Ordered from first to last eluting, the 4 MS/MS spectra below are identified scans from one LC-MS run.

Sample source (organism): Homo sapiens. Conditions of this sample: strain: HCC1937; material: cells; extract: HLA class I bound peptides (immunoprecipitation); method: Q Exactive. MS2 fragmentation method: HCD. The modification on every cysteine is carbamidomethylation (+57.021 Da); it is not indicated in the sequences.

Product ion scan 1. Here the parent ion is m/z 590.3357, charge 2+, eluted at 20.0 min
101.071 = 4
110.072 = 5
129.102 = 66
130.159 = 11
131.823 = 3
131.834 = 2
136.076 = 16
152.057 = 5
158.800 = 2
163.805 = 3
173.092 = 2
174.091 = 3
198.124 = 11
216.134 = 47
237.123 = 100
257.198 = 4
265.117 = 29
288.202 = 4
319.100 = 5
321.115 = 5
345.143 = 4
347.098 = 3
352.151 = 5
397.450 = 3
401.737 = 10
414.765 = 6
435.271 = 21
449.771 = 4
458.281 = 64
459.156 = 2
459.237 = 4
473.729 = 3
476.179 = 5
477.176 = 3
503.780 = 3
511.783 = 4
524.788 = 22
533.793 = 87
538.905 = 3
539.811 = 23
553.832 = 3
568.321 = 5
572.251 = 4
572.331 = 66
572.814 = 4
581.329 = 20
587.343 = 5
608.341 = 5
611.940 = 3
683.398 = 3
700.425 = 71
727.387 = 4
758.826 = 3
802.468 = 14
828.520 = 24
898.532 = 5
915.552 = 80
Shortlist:
* TYSKKHFRI (confidence 99%)
Order not fixed by the main ion series: none
Peaks accounted for: [(110.072, "imm H"), (136.076, "imm Y"), (198.124, "int(SK-H2O)"), (216.134, "int(SK)"), (237.123, "a2"), (257.198, "int(KK)"), (265.117, "b2"), (288.202, "y2"), (352.151, "b3"), (414.765, "y6 2+"), (435.271, "y3"), (449.771, "y7-NH3 2+"), (458.281, "y7 2+"), (524.788, "b8 2+"), (539.811, "y8 2+"), (572.331, "y4"), (581.329, "prec-H2O 2+"), (608.341, "b5"), (683.398, "y5-NH3"), (700.425, "y5"), (727.387, "b6-H2O"), (828.520, "y6"), (898.532, "y7-NH3"), (915.552, "y7")]

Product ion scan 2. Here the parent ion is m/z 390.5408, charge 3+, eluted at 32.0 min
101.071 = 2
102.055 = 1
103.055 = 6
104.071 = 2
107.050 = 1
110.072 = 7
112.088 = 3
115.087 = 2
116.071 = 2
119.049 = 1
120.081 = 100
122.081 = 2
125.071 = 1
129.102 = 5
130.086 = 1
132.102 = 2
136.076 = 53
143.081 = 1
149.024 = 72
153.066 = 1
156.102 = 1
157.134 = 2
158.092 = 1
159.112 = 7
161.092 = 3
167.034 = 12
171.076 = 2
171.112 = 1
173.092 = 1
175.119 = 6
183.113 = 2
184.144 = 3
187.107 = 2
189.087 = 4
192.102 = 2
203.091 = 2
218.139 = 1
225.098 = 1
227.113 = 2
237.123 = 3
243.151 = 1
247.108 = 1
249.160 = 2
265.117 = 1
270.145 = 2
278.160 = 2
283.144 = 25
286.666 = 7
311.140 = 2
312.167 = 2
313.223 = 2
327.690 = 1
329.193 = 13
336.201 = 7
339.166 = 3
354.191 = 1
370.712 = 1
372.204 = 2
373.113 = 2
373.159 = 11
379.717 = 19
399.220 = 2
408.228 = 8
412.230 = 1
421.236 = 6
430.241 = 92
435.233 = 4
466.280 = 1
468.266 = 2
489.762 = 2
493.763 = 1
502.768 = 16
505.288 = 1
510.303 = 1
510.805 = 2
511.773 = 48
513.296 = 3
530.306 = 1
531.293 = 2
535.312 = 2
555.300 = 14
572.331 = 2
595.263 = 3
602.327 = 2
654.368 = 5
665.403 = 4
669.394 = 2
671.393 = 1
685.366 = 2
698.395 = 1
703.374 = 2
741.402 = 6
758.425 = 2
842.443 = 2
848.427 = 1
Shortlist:
* FYTSVSRPGR (confidence 99%)
Order not fixed by the main ion series: P8-G9
Peaks accounted for: [(112.088, "imm R-NH3"), (120.081, "imm F"), (136.076, "imm Y"), (158.092, "y1-NH3"), (159.112, "int(SV-CO)"), (161.092, "int(TS-CO)"), (171.076, "int(TS-H2O)"), (175.119, "y1"), (187.107, "int(SV)"), (189.087, "int(TS)"), (237.123, "int(YT-CO)"), (243.151, "y4 2+"), (247.108, "int(YT-H2O)"), (265.117, "int(YT)"), (283.144, "a2"), (286.666, "y5 2+"), (311.140, "b2"), (312.167, "y3-NH3"), (327.690, "y6-NH3 2+"), (329.193, "y3"), (336.201, "y6 2+"), (370.712, "y7-H2O 2+"), (379.717, "y7 2+"), (421.236, "y8-H2O 2+"), (430.241, "y8 2+"), (468.266, "y4-NH3"), (502.768, "y9-H2O 2+"), (511.773, "y9 2+"), (555.300, "y5-NH3"), (572.331, "y5"), (654.368, "y6-NH3"), (671.393, "y6"), (741.402, "y7-NH3"), (758.425, "y7"), (842.443, "y8-NH3")]

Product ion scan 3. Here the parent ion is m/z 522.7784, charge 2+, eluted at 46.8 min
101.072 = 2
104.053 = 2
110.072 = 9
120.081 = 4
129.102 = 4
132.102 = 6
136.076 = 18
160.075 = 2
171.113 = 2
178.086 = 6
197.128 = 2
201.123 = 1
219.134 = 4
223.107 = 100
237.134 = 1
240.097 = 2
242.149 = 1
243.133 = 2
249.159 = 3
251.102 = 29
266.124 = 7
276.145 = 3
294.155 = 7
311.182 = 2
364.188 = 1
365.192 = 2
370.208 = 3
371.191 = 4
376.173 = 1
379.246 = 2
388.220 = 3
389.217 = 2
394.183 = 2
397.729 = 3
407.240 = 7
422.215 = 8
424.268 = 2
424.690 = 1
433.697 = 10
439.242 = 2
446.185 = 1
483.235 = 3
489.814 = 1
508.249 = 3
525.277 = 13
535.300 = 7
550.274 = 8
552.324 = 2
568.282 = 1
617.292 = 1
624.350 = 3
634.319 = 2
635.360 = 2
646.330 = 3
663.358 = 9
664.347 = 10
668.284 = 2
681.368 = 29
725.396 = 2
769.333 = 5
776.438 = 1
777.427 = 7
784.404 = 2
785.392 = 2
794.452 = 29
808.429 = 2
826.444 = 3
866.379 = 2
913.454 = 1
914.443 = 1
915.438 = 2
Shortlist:
* SYIGVHQQI (confidence 99%)
Order not fixed by the main ion series: S1-Y2
Peaks accounted for: [(101.072, "imm Q"), (110.072, "imm H"), (132.102, "y1"), (136.076, "imm Y"), (171.113, "int(IG)"), (223.107, "a2"), (237.134, "int(VH)"), (242.149, "y2-H2O"), (243.133, "y2-NH3"), (251.102, "b2"), (266.124, "int(HQ)"), (294.155, "int(GVH)"), (364.188, "b3"), (365.192, "int(VHQ)"), (370.208, "y3-H2O"), (371.191, "y3-NH3"), (388.220, "y3"), (389.217, "y7-NH3 2+"), (394.183, "int(HQQ)"), (397.729, "y7 2+"), (407.240, "int(IGVH)"), (422.215, "int(GVHQ)"), (508.249, "y4-NH3"), (525.277, "y4"), (624.350, "y5"), (664.347, "y6-NH3"), (681.368, "y6"), (777.427, "y7-NH3"), (785.392, "b7"), (794.452, "y7"), (913.454, "b8")]

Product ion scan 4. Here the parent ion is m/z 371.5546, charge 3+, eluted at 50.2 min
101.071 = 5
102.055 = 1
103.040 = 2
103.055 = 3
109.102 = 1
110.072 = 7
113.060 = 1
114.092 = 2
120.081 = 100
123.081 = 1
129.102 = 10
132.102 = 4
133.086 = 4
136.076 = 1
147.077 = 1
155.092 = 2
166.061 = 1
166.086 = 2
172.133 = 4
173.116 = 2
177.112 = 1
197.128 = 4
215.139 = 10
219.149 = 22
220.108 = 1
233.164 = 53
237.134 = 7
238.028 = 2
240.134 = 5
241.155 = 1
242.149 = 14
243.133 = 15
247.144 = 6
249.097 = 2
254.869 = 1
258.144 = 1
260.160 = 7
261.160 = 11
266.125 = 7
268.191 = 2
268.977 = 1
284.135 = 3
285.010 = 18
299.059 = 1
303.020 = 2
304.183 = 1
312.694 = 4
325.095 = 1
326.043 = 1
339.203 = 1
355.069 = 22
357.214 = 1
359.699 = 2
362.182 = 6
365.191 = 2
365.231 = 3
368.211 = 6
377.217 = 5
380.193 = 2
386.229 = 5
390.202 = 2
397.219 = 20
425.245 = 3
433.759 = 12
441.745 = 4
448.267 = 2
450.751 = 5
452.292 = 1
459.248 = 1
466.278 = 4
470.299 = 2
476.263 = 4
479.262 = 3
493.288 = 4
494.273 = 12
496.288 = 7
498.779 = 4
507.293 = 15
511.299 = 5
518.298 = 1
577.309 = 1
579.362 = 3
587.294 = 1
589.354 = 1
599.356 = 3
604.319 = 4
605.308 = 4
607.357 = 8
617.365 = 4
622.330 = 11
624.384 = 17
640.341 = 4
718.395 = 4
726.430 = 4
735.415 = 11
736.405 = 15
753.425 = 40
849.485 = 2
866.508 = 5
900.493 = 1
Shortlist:
* VFIEKVHQL (confidence 90%)
Order not fixed by the main ion series: none
Peaks accounted for: [(101.071, "imm Q"), (102.055, "imm E"), (110.072, "imm H"), (114.092, "y1-H2O"), (120.081, "imm F"), (132.102, "y1"), (219.149, "a2"), (233.164, "int(FI-CO)"), (237.134, "int(VH)"), (240.134, "y4-NH3 2+"), (242.149, "y2-H2O"), (243.133, "y2-NH3"), (247.144, "b2"), (258.144, "int(EK)"), (260.160, "y2"), (261.160, "int(FI)"), (266.125, "int(HQ)"), (304.183, "y5-NH3 2+"), (312.694, "y5 2+"), (339.203, "int(EKV-H2O)"), (357.214, "int(EKV)"), (365.191, "int(VHQ)"), (365.231, "int(KVH)"), (368.211, "y6-H2O 2+"), (377.217, "y6 2+"), (380.193, "y3-NH3"), (390.202, "int(FIE)"), (397.219, "y3"), (425.245, "y7-NH3 2+"), (433.759, "y7 2+"), (470.299, "int(IEKV)"), (479.262, "y4-NH3"), (493.288, "int(KVHQ)"), (494.273, "int(EKVH)"), (496.288, "y4"), (498.779, "y8-NH3 2+"), (507.293, "y8 2+"), (518.298, "int(FIEK)"), (599.356, "b5-H2O"), (607.357, "y5-NH3"), (617.365, "b5"), (624.384, "y5"), (735.415, "y6-H2O"), (736.405, "y6-NH3"), (753.425, "y6"), (849.485, "y7-NH3"), (866.508, "y7")]